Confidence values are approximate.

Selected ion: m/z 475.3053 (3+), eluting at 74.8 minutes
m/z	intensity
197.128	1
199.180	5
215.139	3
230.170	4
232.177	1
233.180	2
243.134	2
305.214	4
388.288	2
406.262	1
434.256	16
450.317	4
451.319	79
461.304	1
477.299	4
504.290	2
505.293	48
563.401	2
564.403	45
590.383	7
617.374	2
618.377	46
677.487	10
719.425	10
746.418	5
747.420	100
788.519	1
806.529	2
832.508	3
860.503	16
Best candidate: [TMTpro]-EALELLK[TMTpro]
P(correct): 0.45
Lower-ranked matches: [TMTpro]-EALELIK[TMTpro] [0.30]; [TMTpro]-EAIEILK[TMTpro] [0.20]
Neutral mass: 1422.894 Da
Ions assigned, assuming the first: 747.420 b4; 451.319 y1; 505.293 b2; 618.377 b3; 564.403 y2; 434.256 b1; 860.503 b5; 719.425 a4; 677.487 y3; 590.383 a3; 305.214 intact tag; 477.299 a2; 215.139 LE-CO internal; 832.508 a5; 806.529 y4; 243.134 LE internal; 406.262 a1; 788.519 y4-H2O

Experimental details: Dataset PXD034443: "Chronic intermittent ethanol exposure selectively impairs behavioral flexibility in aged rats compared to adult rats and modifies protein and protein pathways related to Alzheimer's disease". The sample is from Rattus norvegicus. Sample details: material: hippocampus; time: aged (70 weeks old at start); tmt mix: ethanol gavage and water gavage rats; fraction: 17. The protease used was trypsin. Run on Q Exactive HF.